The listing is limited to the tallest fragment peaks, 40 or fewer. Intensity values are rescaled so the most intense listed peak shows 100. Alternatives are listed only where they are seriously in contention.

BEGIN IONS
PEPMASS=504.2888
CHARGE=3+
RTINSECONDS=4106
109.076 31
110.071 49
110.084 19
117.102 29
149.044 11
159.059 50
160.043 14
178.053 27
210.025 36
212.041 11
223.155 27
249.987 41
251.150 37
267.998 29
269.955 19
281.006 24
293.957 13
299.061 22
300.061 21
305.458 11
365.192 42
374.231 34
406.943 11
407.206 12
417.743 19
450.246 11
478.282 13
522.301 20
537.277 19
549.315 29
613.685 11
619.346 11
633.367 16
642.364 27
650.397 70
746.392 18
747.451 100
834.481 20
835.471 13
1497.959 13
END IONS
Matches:
#1 VQHLAQSPFSLRK (prob. 99%)
Modifications: none; Formula: C68H111N21O18; Cleavages seen: 7 of 12; Residues whose order the peaks leave open: V1-Q2, F9-K13
Marked peaks:
| m/z | ion |
|---|---|
| 650.397 | y5 |
| 747.451 | y6 |
| 374.231 | y6^2 |
| 834.481 | y7 |
| 417.743 | y7^2 |
| 642.364 | y11^2 |
| 365.192 | b3 |
| 478.282 | b4 |
| 549.315 | b5 |
| 633.367 | y5-NH3 |
| 746.392 | b7-H2O |
| 223.155 | int. HL-CO |
| 251.150 | int. HL |
| 450.246 | int. QHLA |
| 110.071 | immonium H |

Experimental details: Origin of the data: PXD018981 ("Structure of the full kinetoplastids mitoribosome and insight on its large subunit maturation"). The study covers Leishmania tarentolae and Trypanosoma cruzi cruzi. Proteolytic enzyme: trypsin. The instrument was Q Exactive.